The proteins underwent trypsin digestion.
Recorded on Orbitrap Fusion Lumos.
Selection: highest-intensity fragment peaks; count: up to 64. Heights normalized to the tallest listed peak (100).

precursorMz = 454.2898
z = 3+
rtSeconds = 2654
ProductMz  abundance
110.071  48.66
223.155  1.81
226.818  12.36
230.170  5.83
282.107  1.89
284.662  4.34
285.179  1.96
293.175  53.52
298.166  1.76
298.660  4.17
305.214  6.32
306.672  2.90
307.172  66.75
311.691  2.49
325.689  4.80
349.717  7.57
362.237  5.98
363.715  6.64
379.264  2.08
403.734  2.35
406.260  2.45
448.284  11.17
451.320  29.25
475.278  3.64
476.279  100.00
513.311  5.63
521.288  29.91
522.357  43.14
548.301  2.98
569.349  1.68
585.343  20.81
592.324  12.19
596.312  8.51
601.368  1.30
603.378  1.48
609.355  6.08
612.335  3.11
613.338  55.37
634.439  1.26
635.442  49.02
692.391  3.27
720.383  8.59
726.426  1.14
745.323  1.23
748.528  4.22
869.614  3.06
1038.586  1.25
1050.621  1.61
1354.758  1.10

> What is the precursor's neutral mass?
1359.848 Da, which is the difference m/z − 1.00728 multiplied by 3.

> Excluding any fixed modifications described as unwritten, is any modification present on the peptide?
Yes; a TMTpro tag on the N-terminus and a TMTpro tag on K7.

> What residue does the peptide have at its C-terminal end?
Lysine, written K.

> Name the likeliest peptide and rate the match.
[+304.2071]-GNHILAK[+304.2071], probability 0.99

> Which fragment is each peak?
476.279: b(2); 307.172: b(3)^2; 613.338: b(3); 635.442: y(3); 110.071: immonium H; 522.357: y(2); 451.320: y(1); 585.343: a(3); 448.284: parent-H2O^3; 596.312: b(3)-NH3; 363.715: b(4)^2; 305.214: cleaved tag; 362.237: b(1); 748.528: y(4); 298.660: b(3)-NH3^2; 298.166: b(3)-H2O^2; 726.426: b(4)

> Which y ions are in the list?
y1, y2, y3 and y4.

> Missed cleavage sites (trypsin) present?
Zero.

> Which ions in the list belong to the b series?
b1, b2, b3 and b4.

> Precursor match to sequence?
Compared with the calculated m/z (454.2901), the error amounts to -0.6 ppm.